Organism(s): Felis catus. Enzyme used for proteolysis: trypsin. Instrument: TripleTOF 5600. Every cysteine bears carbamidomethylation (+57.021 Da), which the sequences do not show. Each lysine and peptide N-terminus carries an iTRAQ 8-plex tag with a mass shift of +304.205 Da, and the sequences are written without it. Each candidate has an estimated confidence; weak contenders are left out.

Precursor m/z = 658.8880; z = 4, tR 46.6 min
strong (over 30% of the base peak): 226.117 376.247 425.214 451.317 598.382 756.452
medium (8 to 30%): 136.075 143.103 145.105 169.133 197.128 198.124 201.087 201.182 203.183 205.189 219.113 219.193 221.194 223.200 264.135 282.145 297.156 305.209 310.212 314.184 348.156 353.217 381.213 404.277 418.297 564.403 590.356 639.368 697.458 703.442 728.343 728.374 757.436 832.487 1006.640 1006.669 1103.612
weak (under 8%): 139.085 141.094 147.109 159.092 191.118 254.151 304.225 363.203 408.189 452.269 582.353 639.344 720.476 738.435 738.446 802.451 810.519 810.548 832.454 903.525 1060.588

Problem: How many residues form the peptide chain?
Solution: Residue count: 19.

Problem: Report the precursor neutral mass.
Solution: By the relation M = (m/z − 1.00728) × 4, M is 2631.523 Da.

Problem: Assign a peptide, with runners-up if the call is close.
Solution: APPSVFAEVPQAQPVLVFK
Confidence in the match: 99%

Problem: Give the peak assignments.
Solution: 376.247 is b1; 756.452 is b5; 451.317 is y1; 598.382 is y2; 425.214 is internal-PQAQ; 639.368 is b4-H2O; 297.156 is internal-PQA; 697.458 is y3; 1006.669 is y6; 381.213 is internal-PPSV; 310.212 is internal-PVL; 264.135 is internal-PPS-H2O; 282.145 is internal-PPS; 1103.612 is b8; 348.156 is internal-FAE; 738.446 is b5-H2O; 810.548 is y4; 903.525 is b6

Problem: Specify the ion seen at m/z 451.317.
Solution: The ion at m/z 451.317 is y1, corresponding to the last residue (K), charge 1+.